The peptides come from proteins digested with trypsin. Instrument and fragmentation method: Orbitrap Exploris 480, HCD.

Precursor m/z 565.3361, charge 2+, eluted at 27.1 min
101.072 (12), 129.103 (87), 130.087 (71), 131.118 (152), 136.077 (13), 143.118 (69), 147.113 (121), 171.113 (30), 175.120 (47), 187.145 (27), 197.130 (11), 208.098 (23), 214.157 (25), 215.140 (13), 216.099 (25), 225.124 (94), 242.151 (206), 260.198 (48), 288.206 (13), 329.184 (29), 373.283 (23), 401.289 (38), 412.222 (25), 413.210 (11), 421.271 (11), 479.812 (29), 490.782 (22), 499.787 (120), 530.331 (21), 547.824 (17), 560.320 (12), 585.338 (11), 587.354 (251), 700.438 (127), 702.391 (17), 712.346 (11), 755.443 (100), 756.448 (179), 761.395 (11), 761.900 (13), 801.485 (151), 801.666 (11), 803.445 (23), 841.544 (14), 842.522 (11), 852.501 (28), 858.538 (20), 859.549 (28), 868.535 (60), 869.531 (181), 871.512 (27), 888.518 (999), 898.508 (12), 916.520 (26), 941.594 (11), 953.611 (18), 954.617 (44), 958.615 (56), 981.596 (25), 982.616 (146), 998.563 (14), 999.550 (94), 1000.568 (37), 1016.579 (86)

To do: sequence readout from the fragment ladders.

The precursor, m/z 565.3361 with charge state 2+, has neutral mass 1128.658 Da.

y series, read from the C-terminus, starting from water plus a proton (19.018):
y1 175.120: +156.102 = R
y2 288.206: +113.086 = L/I
y3 401.289: +113.083 = L/I
y4 530.331: +129.042 = E
y5 587.354: +57.023 = G
y6 700.438: +113.084 = L/I
y7 801.485: +101.047 = T
y8 888.518: +87.033 = S
y9 1016.579: +128.061 = Q
Remainder from the last y ion to MH+: 113.09 = L/I

b series | from N-terminus | start H+ (1.007):
b2 242.151: +241.144 = a gap, perhaps L/I + Q
b3 329.184: +87.033 = S

Sequence matched: IQSTLGEIIR (theoretical mass 1128.650 Da). The ladders do not distinguish L from I.

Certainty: almost certain, 99%
Fragment matches: 101.072 (Imm-Q) | 143.118 (int LG-CO) | 171.113 (int LG) | 175.120 (y1) | 187.145 (int TL-CO) | 197.130 (int TL-H2O) | 214.157 (a2) | 215.140 (int TL) | 216.099 (int QS) | 225.124 (b2-NH3) | 242.151 (b2) | 288.206 (y2) | 329.184 (b3) | 401.289 (y3) | 412.222 (b4-H2O) | 499.787 (y9-H2O 2+) | 530.331 (y4) | 587.354 (y5) | 700.438 (y6) | 801.485 (y7) | 888.518 (y8) | 998.563 (y9-H2O) | 999.550 (y9-NH3) | 1016.579 (y9)